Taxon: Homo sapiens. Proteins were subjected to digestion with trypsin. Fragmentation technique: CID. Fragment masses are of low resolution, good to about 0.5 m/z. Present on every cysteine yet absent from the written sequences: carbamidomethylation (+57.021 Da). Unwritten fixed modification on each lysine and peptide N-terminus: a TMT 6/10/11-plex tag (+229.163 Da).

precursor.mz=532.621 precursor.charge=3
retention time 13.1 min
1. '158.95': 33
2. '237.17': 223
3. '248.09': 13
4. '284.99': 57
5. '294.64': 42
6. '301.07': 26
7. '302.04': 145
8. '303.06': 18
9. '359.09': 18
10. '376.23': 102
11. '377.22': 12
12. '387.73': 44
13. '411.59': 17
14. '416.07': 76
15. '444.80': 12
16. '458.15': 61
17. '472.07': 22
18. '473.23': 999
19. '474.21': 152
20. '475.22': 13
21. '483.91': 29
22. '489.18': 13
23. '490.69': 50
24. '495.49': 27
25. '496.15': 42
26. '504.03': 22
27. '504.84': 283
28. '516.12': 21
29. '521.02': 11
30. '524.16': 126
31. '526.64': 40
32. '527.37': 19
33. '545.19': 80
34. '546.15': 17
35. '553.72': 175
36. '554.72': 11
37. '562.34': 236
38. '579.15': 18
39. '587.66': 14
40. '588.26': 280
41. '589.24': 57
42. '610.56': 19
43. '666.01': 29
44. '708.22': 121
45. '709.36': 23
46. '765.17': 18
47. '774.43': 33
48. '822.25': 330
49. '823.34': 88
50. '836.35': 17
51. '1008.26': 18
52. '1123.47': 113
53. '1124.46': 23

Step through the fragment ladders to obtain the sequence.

The neutral mass is 1594.841 Da for the 3+ precursor at m/z 532.621.

In the y series, reading runs from the C-terminus and begins at water plus a proton (19.018):
y1 376.23: +357.21 = K(+229.16)
y2 473.23: +97.00 = P
y3 588.26: +115.03 = D
y4 774.43: +186.17 = W
Beyond the last y ion, up to the whole peptide (MH+): 821.42 = a gap of unknown composition

b ladder (N-terminus first), start = proton (1.007):
b2 458.15: +457.14 = a mass that would fit D + L/I, or E + V, or M + P, or N + N, after taking off the terminal +229.16
b3 545.19: +87.04 = S
b4 708.22: +163.03 = Y
b5 822.25: +114.03 = N
b7 1123.47: +301.22 = a mass that would fit D + W
Final b -> MH+ less water: 454.37 = a mass that would fit K(+229.16) + P

The steps fix (457.14 Da)SYNWDPK, where a mass stands for residues that they leave open.

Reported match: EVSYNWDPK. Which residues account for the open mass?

The gap of 457.14 is [+229.1629]-EV, calculated 457.274.
Total: 1594.840 Da calculated, 1594.841 Da from the precursor.

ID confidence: near certain
Ions assigned:
- 158.95: imm. W
- 237.17: y2++
- 294.64: y3++
- 376.23: y1
- 377.22: y1 M+1
- 387.73: y4++
- 458.15: b2
- 473.23: y2
- 474.21: y2 M+1
- 504.84: b6++
- 545.19: b3
- 546.15: b3 M+1
- 553.72: b7-H2O++ or b7-NH3++
- 562.34: b7++
- 588.26: y3
- 589.24: y3 M+1
- 708.22: b4
- 709.36: b4 M+1
- 774.43: y4
- 822.25: b5
- 823.34: b5 M+1
- 1123.47: b7
- 1124.46: b7 M+1